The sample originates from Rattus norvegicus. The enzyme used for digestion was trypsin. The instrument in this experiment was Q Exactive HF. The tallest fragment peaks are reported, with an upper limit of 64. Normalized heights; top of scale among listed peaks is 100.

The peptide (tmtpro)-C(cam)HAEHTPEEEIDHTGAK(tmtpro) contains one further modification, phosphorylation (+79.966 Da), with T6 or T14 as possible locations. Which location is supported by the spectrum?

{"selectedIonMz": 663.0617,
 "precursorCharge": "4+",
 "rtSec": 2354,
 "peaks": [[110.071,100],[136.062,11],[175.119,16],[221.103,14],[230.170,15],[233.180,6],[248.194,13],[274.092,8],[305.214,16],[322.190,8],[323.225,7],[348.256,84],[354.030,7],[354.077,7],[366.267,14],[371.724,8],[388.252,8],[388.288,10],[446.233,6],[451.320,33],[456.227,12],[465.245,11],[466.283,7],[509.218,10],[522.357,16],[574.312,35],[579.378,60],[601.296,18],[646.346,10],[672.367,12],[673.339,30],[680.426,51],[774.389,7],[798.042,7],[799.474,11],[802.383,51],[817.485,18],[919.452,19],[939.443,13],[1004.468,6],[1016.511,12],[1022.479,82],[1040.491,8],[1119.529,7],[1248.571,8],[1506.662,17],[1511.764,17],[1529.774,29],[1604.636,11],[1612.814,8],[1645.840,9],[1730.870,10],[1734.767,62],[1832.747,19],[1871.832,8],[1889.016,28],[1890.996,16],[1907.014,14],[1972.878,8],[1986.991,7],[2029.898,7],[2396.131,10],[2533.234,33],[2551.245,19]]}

What is seen for y4 at 680.426, y11 at 1529.774 and b12 at 1832.747 fits T6 and does not fit T14. Modified at T6: (tmtpro)-C(cam)HAEHT(ph)PEEEIDHTGAK(tmtpro).

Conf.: 99%
Matched peaks: 451.320 y1, 522.357 y2, 579.378 y3, 680.426 y4, 817.485 y5, 1529.774 y11, 465.245 b1, 673.339 b3, 802.383 b4, 939.443 b5, 1604.636 b10, 1832.747 b12, 799.474 y5-H2O, 1511.764 y11-H2O, 1612.814 y12-H3PO4, 1022.479 b6-H3PO4, 1119.529 b7-H3PO4, 1248.571 b8-H3PO4, 1506.662 b10-H3PO4, 1734.767 b12-H3PO4, 1871.832 b13-H3PO4, 1972.878 b14-H3PO4, 2029.898 b15-H3PO4, 574.312 a2, 774.389 a4, 110.071 immonium H, 305.214 intact tag